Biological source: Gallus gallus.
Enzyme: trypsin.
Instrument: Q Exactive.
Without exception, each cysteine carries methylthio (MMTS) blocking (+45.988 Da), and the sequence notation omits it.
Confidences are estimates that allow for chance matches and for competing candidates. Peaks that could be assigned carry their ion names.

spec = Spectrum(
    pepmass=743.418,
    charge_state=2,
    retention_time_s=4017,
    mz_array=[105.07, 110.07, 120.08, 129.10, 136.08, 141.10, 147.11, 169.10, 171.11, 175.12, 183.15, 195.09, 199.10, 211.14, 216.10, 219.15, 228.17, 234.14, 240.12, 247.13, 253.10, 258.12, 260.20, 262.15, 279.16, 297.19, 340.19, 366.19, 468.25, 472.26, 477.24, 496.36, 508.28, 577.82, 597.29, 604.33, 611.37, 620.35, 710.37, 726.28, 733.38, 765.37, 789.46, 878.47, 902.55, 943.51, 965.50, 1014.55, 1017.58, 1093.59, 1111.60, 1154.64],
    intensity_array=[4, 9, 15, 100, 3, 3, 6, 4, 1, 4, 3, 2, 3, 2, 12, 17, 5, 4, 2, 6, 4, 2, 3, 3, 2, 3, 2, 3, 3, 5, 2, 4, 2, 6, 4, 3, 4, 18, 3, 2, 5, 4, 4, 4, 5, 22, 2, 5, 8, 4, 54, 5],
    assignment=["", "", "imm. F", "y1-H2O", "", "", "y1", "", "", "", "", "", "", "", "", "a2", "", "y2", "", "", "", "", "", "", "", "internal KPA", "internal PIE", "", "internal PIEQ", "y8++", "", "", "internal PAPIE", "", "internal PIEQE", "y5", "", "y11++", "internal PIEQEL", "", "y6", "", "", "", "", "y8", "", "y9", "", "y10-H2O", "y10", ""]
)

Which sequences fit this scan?
FVKPAPIEQELSK
Match confidence: very strong